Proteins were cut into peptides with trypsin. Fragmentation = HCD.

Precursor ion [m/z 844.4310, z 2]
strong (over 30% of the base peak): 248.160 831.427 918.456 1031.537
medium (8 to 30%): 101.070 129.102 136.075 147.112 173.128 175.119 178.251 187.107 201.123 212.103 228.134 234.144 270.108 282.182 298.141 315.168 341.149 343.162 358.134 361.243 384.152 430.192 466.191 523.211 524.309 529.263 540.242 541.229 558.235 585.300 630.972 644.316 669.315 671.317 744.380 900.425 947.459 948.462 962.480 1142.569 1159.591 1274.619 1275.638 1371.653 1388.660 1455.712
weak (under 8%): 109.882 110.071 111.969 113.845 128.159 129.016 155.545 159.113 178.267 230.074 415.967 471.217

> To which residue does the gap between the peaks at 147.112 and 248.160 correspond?
A gap of 101.048 fits threonine (T), residue mass 101.048.

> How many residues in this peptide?
Residue count: 15.

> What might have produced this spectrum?
  VSLNDQISSGYYITK 0.99

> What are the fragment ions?
ion	m/z
y8	918.456
y9	1031.537
y2	248.160
y7	831.427
y1-H2O	129.102
y12	1388.660
y3	361.243
y11	1274.619
y10	1159.591
y4	524.309
SL internal	201.123
NDQ internal	358.134
b3-H2O	282.182
b2	187.107
y6	744.380
y10-NH3	1142.569
y1	147.112
imm. Y	136.075
SLND internal	430.192
LND internal	343.162
b5	529.263
SL-CO internal	173.128
LN internal	228.134
y12-NH3	1371.653
GYY internal	384.152
imm. Q	101.070
a2	159.113
ND internal	230.074
LNDQ internal	471.217

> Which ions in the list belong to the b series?
b2 and b5.

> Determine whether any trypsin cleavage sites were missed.
Missed cleavages: none.